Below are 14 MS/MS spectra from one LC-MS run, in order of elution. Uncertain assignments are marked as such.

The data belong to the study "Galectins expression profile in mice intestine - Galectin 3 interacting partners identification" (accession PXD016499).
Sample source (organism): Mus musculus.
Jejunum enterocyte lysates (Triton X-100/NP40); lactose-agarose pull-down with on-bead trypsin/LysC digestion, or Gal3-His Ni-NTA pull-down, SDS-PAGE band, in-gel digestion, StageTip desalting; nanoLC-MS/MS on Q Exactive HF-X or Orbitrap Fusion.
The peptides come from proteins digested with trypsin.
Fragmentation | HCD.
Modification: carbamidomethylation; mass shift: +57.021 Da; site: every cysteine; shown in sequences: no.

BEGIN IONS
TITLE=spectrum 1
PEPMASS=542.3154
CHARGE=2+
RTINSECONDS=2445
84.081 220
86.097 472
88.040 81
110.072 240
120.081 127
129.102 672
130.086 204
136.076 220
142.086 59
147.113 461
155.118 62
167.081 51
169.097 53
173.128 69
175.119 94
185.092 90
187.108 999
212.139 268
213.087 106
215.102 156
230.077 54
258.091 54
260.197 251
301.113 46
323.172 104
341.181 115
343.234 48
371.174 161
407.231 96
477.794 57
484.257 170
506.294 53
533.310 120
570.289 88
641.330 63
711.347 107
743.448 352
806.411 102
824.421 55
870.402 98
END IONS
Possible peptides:
1. [Delta:H(2)C(2)]-EGKPCIIIK: 0.35
Measured neutral mass: 1082.616 Da
Explained peaks:
129.102  y1-H2O
86.097  immonium L/I
147.113  y1
743.448  y6
260.197  y2
84.081  immonium K-NH3
130.086  y1-NH3
484.257  internal PCII
371.174  internal PCI
533.310  parent-H2O^2
341.181  b3
711.347  b6
213.087  b2
323.172  b3-H2O
185.092  a2

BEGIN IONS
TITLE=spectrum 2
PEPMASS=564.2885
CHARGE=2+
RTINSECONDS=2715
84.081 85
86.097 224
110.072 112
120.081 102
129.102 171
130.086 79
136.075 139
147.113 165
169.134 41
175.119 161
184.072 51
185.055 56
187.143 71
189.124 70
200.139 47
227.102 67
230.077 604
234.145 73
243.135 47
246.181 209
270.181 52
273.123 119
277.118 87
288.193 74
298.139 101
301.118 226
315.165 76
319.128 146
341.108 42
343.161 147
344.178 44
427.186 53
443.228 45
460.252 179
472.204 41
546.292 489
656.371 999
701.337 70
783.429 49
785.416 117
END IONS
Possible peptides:
1. NN[Deamidated]LEPVPSTR: 0.50
2. N[Deamidated]NLEPVPSTR: 0.50
Species: Mus musculus
Measured neutral mass: 1126.562 Da
Explained peaks for the first candidate:
656.371  y6
230.077  b2
86.097  immonium L/I
460.252  y4
175.119  y1
343.161  b3
785.416  y7
315.165  a3
227.102  internal EP
243.135  internal LE
443.228  y4-NH3
472.204  b4

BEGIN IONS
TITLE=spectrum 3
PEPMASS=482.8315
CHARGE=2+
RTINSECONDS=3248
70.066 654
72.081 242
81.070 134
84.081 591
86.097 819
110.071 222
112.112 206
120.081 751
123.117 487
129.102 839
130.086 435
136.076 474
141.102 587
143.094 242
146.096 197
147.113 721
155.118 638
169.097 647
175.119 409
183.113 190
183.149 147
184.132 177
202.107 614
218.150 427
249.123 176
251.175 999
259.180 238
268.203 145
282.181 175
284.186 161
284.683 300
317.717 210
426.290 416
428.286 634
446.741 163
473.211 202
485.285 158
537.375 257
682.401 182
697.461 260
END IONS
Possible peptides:
1. [Delta:H(2)C(2)]-LKGIVPLAK: 0.70
Measured neutral mass: 963.648 Da
Explained peaks:
251.175  b2-NH3
129.102  y1-H2O
86.097  immonium L/I
147.113  y1
70.066  immonium P
428.286  y4
84.081  immonium K-NH3
130.086  y1-NH3
218.150  y2
697.461  y7
537.375  b5
72.081  immonium V
317.717  b6^2
112.112  a1
282.181  internal PLA
268.203  b2

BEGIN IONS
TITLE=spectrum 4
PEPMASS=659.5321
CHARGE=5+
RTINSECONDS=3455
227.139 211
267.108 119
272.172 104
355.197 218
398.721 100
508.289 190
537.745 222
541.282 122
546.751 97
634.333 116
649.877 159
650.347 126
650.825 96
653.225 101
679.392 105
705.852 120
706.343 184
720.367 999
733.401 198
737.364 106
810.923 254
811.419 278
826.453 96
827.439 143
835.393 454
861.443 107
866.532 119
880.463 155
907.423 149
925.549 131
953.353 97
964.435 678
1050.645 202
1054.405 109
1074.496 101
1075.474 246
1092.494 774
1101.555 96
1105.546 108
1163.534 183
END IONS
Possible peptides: no peptide assigned
Measured neutral mass: 3292.624 Da

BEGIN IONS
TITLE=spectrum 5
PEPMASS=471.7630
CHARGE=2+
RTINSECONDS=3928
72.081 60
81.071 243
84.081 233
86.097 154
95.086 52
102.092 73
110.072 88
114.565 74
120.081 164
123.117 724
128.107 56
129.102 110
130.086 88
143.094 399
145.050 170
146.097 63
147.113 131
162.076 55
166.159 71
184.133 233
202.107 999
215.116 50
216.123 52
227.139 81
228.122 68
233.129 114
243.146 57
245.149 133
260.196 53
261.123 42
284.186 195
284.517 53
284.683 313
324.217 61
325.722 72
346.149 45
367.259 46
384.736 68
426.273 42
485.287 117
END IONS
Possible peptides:
1. [Delta:H(2)C(2)]-FSWHVIK: 0.30
Measured neutral mass: 941.511 Da
Explained peaks:
84.081  immonium K-NH3
120.081  immonium F
86.097  immonium L/I
147.113  y1
233.129  a2
129.102  y1-H2O
110.072  immonium H
130.086  y1-NH3
146.097  a1
72.081  immonium V
260.196  y2
261.123  b2

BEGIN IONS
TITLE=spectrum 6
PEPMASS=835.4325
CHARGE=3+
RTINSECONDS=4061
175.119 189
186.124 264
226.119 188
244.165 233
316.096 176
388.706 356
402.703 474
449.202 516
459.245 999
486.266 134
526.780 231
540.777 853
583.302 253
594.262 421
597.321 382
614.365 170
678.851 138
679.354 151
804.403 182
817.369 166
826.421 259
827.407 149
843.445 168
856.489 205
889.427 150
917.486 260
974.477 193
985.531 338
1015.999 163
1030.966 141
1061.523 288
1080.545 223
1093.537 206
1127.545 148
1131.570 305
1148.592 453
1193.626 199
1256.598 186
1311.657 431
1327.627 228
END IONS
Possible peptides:
1. [Acetyl]-REEHPLLYLYYEELKQNPK: 0.35
Measured neutral mass: 2503.276 Da
Explained peaks:
459.245  b7^2
540.777  b8^2
402.703  b6^2
1148.592  y9
1311.657  y10
594.262  b4
597.321  b9^2
985.531  y8
1131.570  y9-NH3
917.486  b7
244.165  y2
1080.545  b8
856.489  y7
1193.626  b9
804.403  b6
614.365  y5
679.354  b10^2 13C
889.427  b13^2
678.851  b10^2
486.266  y4

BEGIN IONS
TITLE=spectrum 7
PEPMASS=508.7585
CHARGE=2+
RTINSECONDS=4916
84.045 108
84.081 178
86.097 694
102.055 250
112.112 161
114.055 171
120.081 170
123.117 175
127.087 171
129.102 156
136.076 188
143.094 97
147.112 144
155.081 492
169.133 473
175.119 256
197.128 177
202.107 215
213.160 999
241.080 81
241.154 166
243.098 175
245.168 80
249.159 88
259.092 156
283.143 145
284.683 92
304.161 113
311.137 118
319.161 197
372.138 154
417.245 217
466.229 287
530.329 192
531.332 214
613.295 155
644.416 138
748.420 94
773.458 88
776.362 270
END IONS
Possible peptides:
1. [Delta:H(2)C(2)]-TIYFFGDK: 0.75
Measured neutral mass: 1015.502 Da
Explained peaks:
213.160  a2
86.097  immonium L/I
466.229  y4
776.362  y6
319.161  y3
136.076  immonium Y
84.081  immonium K-NH3
120.081  immonium F
241.154  b2
129.102  y1-H2O
613.295  y5
147.112  y1

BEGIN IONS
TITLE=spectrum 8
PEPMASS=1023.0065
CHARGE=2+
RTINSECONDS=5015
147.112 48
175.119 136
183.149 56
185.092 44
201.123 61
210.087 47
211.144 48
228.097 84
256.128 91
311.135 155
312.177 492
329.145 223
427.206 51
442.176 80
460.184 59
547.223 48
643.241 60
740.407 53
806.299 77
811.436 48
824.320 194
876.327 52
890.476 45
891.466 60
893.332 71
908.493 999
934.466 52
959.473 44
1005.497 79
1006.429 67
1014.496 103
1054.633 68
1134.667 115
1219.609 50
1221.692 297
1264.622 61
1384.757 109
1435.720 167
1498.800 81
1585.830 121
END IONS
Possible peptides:
1. [Acetyl]-ANTMSNYSLLPASLLDHR: 0.85
Molecular formula: C88H141N25O29S
Monoisotopic mass: 2044.0048 Da
Backbone bonds with an ion: 13 of 17
Species: Mus musculus
Measured neutral mass: 2043.998 Da
Explained peaks:
908.493  y8
312.177  y2
1221.692  y11
329.145  b3
824.320  b7
311.135  b3-H2O
175.119  y1
1585.830  y14
1134.667  y10
1384.757  y12
1014.496  parent-NH3^2
256.128  internal PAS
228.097  b2
1498.800  y13
442.176  b4-H2O
1006.429  b9-H2O
201.123  internal SL
891.466  y8-NH3
460.184  b4
183.149  internal LP-CO
740.407  y6
427.206  y3
211.144  internal LP
811.436  y7
547.223  b5
210.087  b2-H2O
890.476  y8-H2O

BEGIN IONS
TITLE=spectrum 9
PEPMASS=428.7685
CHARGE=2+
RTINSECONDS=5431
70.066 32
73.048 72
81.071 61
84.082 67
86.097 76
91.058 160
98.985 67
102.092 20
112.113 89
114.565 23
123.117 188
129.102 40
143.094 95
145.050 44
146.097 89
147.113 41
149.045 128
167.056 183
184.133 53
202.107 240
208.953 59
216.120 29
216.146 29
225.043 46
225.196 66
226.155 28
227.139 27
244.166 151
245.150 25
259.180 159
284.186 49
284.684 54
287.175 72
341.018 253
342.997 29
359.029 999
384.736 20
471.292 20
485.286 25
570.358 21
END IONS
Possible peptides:
1. [Delta:H(2)C(2)]-LFVGGIPK: 0.75
Measured neutral mass: 855.522 Da
Explained peaks:
259.180  a2
244.166  y2
112.113  a1
86.097  immonium L/I
287.175  b2
84.082  immonium K-NH3
147.113  y1
129.102  y1-H2O
70.066  immonium P
226.155  y2-H2O
227.139  y2-NH3
570.358  y6
471.292  y5

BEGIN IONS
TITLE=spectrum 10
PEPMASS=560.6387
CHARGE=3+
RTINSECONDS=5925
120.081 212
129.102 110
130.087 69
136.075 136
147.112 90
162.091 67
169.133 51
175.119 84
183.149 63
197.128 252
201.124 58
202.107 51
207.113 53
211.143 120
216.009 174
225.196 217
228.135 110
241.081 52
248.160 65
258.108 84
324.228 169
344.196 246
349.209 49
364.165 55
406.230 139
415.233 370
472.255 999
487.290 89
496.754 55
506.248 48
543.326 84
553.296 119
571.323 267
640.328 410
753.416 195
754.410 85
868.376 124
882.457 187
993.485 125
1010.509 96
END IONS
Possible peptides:
1. [Delta:H(2)C(2)]-LGFAGVVQEISFGTTK: 0.90
Monoisotopic mass: 1678.8930 Da
Backbone bonds with an ion: 14 of 15
Species: Mus musculus
Measured neutral mass: 1678.894 Da
Explained peaks:
472.255  b5
640.328  y6
415.233  b4
571.323  b6
197.128  b2
344.196  b3
120.081  immonium F
753.416  y7
882.457  y8
406.230  y4
993.485  y9-NH3
553.296  y5
228.135  internal VQ
129.102  y1-H2O
1010.509  y9
147.112  y1
258.108  internal QE
543.326  a6
130.087  y1-NH3
248.160  y2
201.124  internal IS
496.754  y9-H2O^2
169.133  a2
349.209  y3

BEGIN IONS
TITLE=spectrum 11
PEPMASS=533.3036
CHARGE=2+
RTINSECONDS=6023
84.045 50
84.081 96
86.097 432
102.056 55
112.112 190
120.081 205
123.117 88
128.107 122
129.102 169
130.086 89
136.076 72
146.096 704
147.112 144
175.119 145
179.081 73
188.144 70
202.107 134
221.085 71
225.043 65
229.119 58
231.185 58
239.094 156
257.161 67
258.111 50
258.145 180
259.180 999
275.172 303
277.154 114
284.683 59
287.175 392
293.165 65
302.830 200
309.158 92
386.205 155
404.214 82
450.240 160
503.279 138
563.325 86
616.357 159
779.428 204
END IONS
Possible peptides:
1. [Delta:H(2)C(2)]-IFYLVEQK: 0.90
Monoisotopic mass: 1064.5906 Da
Backbone bonds with an ion: 6 of 7
Species: Mus musculus
Measured neutral mass: 1064.593 Da
Explained peaks:
259.180  a2
86.097  immonium L/I
287.175  b2
275.172  y2
120.081  immonium F
779.428  y6
112.112  a1
258.145  y2-NH3
129.102  y1-H2O
450.240  b3
616.357  y5
386.205  y3-H2O
147.112  y1
503.279  y4
277.154  internal YL
84.081  immonium K-NH3
130.086  y1-NH3
563.325  b4
404.214  y3
136.076  immonium Y
257.161  y2-H2O
229.119  internal VE
102.056  immonium E
84.045  immonium E-H2O

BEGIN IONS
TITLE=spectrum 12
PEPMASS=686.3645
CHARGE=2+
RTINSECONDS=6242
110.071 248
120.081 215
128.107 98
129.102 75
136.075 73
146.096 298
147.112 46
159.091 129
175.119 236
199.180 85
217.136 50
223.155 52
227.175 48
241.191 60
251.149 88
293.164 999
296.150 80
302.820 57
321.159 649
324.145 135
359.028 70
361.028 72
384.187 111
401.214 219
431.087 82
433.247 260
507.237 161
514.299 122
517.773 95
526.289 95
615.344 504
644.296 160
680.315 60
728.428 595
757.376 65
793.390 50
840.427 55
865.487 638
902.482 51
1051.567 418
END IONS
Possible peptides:
1. [Delta:H(2)C(2)]-FFWHLTLPER: 0.90
Monoisotopic mass: 1370.7135 Da
Backbone bonds with an ion: 7 of 9
Species: Mus musculus
Measured neutral mass: 1370.714 Da
Explained peaks:
293.164  a2
321.159  b2
865.487  y7
728.428  y6
615.344  y5
1051.567  y8
146.096  a1
433.247  y7^2
110.071  immonium H
175.119  y1
401.214  y3
120.081  immonium F
507.237  b3
644.296  b4
324.145  internal WH
159.091  immonium W
514.299  y4
384.187  y3-NH3
526.289  y8^2
517.773  y8-NH3^2
251.149  internal HL
296.150  internal WH-CO
757.376  b5
223.155  internal HL-CO

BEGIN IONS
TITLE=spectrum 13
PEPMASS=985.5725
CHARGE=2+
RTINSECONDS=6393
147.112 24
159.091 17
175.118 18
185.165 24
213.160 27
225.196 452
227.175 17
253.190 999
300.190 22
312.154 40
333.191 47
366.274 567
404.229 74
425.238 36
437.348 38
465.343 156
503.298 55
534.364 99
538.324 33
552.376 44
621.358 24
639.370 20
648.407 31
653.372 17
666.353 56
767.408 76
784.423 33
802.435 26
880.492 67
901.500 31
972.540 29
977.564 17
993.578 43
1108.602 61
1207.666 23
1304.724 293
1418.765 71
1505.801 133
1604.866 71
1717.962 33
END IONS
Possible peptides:
1. [Delta:H(2)C(2)]-LLIVSNPVDILTYVAWK: 0.85
Monoisotopic mass: 1969.1288 Da
Backbone bonds with an ion: 14 of 16
Species: Mus musculus
Measured neutral mass: 1969.130 Da
Explained peaks:
253.190  b2
366.274  b3
225.196  a2
1304.724  y11
465.343  b4
1505.801  y13
534.364  b5-H2O
767.408  y6
404.229  y3
1604.866  y14
1418.765  y12
880.492  y7
1108.602  y9
503.298  y4
333.191  y2
552.376  b5
993.578  y8
312.154  internal PVD
437.348  a4
425.238  internal PVDI
538.324  internal PVDIL
1717.962  y15
648.407  b6-H2O
213.160  internal IV
147.112  y1
185.165  internal IV-CO
1207.666  y10
300.190  internal IVS
639.370  internal PVDILT
977.564  b9
159.091  immonium W
227.175  internal LI

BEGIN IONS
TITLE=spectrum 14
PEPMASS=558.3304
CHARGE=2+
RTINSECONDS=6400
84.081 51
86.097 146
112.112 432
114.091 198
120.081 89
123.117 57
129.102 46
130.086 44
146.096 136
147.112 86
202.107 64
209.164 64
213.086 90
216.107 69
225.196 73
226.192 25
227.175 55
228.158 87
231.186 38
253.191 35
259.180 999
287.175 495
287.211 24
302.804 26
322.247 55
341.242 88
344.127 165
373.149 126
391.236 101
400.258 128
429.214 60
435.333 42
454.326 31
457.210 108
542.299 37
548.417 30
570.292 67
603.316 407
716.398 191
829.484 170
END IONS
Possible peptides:
1. [Delta:H(2)C(2)]-FLILPDMLK: 0.80
Measured neutral mass: 1114.646 Da
Explained peaks:
259.180  a2
287.175  b2
603.316  y5
716.398  y6
829.484  y7
344.127  internal PDM
86.097  immonium L/I
146.096  a1
400.258  b3
457.210  internal LPDM
391.236  y3
213.086  internal PD
120.081  immonium F
147.112  y1
227.175  internal LI
84.081  immonium K-NH3
129.102  y1-H2O
130.086  y1-NH3